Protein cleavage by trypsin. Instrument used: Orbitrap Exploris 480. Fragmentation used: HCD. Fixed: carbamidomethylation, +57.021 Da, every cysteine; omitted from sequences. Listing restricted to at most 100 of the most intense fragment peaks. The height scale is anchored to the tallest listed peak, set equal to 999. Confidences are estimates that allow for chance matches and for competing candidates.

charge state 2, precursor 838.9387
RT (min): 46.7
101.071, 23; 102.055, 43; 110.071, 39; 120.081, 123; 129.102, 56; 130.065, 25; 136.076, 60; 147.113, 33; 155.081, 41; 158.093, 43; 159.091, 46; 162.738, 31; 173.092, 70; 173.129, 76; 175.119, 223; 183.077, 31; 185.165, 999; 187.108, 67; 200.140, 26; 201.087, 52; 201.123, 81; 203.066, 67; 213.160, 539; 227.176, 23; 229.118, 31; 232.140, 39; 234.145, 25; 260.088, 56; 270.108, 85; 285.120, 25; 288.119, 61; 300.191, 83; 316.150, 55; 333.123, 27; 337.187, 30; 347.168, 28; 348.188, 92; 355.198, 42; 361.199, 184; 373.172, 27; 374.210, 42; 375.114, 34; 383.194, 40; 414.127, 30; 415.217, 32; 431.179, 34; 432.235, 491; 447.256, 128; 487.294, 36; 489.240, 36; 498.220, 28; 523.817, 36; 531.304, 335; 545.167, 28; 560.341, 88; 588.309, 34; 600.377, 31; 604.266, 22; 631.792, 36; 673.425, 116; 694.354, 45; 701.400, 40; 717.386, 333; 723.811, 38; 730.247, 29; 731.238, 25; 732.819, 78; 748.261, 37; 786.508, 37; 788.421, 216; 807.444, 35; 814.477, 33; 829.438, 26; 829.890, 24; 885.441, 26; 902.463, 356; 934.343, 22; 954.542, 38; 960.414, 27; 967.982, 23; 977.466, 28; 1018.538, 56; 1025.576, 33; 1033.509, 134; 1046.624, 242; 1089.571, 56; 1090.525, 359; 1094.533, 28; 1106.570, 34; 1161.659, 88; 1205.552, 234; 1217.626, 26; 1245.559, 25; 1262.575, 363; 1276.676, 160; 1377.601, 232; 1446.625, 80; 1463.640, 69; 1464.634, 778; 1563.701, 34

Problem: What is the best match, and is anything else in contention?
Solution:
1. EASLDDPYILIVNSK	0.99

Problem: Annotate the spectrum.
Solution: {"y1": 147.113, "y2": 234.145, "y3": 348.188, "y4": 447.256, "y5": 560.341, "y6": 673.425, "y7": 786.508, "y9": 1046.624, "y9²⁺": 523.817, "y10": 1161.659, "y11": 1276.676, "b2": 201.087, "b3": 288.119, "y1-H2O": 129.102, "b2-H2O": 183.077, "b3-H2O": 270.108, "b4-H2O": 383.194, "b5-H2O": 498.220, "a1": 102.055, "a2": 173.092, "immonium Y": 136.076}

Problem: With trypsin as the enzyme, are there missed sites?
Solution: Missed cleavages: none.

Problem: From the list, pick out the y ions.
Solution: y1, y2, y3, y4, y5, y6, y7, y9, y10 and y11.

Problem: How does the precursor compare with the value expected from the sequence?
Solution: Calc. m/z 838.9407, error -2.4 ppm.

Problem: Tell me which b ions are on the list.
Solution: b2 and b3.